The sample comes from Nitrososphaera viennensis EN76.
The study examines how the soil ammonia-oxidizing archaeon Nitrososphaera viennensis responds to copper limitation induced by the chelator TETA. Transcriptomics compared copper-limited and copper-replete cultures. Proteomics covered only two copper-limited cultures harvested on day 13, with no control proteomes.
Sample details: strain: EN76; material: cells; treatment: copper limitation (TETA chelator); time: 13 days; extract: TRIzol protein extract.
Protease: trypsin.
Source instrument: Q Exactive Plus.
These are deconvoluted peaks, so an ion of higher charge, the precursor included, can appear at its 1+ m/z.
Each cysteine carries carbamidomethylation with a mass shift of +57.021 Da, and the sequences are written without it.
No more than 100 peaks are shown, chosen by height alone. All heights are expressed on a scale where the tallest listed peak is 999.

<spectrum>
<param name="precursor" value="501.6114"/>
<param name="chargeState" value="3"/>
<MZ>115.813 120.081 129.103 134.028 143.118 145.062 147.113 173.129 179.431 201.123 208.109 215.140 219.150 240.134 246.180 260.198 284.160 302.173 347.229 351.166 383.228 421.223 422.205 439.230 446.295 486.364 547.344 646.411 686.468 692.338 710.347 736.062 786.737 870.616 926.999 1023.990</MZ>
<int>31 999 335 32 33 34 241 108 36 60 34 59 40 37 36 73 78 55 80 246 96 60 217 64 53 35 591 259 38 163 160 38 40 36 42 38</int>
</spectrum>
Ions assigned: y1 +K at 147.113; y2 +V at 246.180; y3 +T at 347.229; y4 +V at 446.295; y5 +T at 547.344; y6 +V at 646.411; b5 at 439.230; b8 +VGD at 710.347; y1-H2O at 129.103; y4-NH3^2+ at 215.140; b2-H2O at 208.109; b4-NH3 at 351.166; b5-H2O at 421.223; b5-NH3 at 422.205; b8-H2O at 692.338; int VT-CO at 173.129; int VT at 201.123; int PAA at 240.134; int TVT-H2O at 284.160; int TVT at 302.173; F immonium at 120.081
Suggested sequence: QPAAAVGDFVTVTVK - 99%
Mods: none | Molecular formula: C68H111N17O21 | Mass error: -1.1 ppm | Intensity explained: 86% | Species: Nitrososphaera viennensis | Precursor neutral mass: 1501.812 Da | Stretches of unproven order: Q1-A5, V6-D8